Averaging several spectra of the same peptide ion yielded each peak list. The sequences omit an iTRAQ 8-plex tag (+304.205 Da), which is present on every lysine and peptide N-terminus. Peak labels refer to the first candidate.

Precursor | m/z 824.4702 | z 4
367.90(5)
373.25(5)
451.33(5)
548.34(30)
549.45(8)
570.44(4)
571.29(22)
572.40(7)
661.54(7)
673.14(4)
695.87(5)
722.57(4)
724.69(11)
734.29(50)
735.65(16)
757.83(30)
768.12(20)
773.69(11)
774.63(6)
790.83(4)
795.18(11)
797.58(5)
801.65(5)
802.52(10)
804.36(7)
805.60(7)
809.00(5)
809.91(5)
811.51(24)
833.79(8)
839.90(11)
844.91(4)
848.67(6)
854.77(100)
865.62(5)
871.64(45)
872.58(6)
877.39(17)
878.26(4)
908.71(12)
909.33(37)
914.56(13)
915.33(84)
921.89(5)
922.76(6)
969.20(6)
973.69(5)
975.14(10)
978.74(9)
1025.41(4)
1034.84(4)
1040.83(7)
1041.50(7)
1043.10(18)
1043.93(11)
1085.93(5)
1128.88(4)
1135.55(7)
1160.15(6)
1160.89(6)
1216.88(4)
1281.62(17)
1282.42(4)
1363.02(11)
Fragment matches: 373.25 y_3 +PTR, 571.29 y_5 +PT, 734.29 y_6 +Y, 673.14 b_7(2+), 722.57 b_8(2+) +V, 757.83 b_9(2+) +A, 801.65 b_10(2+) +S, 865.62 b_11(2+) +Q, 978.74 b_13(2+) +LL, 1043.10 b_14(2+) +E, 1160.15 b_16(2+) +SM(+15.99), 1216.88 b_17(2+) +I, 1281.62 b_18(2+) +E, 1363.02 b_19(2+) +Y, 572.40 y_5 M+1
Candidate: ALNKPVIVASQLLESM(+15.99)IEYPTPTR - firm
PTMs: oxidation on M16 | Calculated monoisotopic mass: 3293.8519 Da | Cleavages seen: 12 of 23 | From protein: Plastidial pyruvate kinase 1, chloroplastic (PKP1, Q9LIK0) | Protein positions: 393-416 | Taxon: Arabidopsis thaliana | Stretches of unproven order: A1-I7, S15-M16, P20-T21, P22-R24

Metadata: Source organism: Arabidopsis thaliana. Note that fragmentation was by CID. MS2 resolution: low (0.5 m/z tolerance).